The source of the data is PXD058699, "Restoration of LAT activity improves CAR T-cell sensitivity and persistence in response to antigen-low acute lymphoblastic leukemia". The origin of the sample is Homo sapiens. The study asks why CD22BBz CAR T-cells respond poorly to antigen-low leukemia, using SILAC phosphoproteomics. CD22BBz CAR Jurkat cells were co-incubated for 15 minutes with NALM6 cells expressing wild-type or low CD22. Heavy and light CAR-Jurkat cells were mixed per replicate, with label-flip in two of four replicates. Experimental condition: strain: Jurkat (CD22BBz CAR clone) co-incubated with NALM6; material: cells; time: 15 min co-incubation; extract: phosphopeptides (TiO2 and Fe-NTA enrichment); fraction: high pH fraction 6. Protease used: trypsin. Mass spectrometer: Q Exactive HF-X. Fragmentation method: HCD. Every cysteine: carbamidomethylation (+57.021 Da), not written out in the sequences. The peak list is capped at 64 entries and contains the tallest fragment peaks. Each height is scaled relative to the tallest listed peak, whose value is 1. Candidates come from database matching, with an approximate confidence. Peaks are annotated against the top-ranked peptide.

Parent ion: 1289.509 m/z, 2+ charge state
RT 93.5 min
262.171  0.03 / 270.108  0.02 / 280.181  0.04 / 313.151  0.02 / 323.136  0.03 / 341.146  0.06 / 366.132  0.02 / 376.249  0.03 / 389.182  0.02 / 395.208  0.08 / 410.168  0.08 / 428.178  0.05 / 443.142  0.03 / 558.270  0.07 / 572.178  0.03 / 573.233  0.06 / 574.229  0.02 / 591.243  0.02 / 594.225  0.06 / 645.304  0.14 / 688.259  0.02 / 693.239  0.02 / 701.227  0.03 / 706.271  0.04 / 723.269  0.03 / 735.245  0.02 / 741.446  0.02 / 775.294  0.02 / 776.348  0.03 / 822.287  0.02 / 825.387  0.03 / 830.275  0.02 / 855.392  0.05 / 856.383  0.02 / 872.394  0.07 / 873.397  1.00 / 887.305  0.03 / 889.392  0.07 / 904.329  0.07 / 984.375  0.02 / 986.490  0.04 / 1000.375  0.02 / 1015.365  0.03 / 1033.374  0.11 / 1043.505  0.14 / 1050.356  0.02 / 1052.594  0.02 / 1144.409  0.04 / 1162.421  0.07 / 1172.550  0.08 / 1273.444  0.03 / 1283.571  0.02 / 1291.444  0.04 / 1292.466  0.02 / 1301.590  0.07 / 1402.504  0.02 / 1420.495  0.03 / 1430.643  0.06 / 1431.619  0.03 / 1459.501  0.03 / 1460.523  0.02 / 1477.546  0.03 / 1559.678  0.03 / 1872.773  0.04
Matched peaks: 280.181 [y2 +EK[+4.0251]], 395.208 [y3 +D], 558.270 [y4 +Y], 645.304 [y5 +S], 776.348 [y6 +M], 873.397 [y7 +P], 986.490 [y8 +L], 1043.505 [y9 +G], 1172.550 [y10 +E], 1301.590 [y11 +E], 1430.643 [y12 +E], 1559.678 [y13 +E], 262.171 [y2-H2O], 855.392 [y7-H2O], 856.383 [y7-NH3], 1283.571 [y11-H2O], 1872.773 [y16-H3PO4], 270.108 [b3-NH3], 341.146 [b4-NH3], 428.178 [b5-NH3], 591.243 [b6-NH3], 706.271 [b7-NH3], 366.132 [SYD internal], 594.225 [PMSYD internal], 723.269 [PMSYDE internal]
Peptide: QASASYDS[+79.9663]EEEEEGLPMSYDEK[+4.0251] (99%)
Elemental formula: C103H149[2H]4N24O49PS | Explained intensity: 63% | From protein: Bromodomain-containing protein 3 (BRD3, Q15059) | Location: 556-577 | Species: Homo sapiens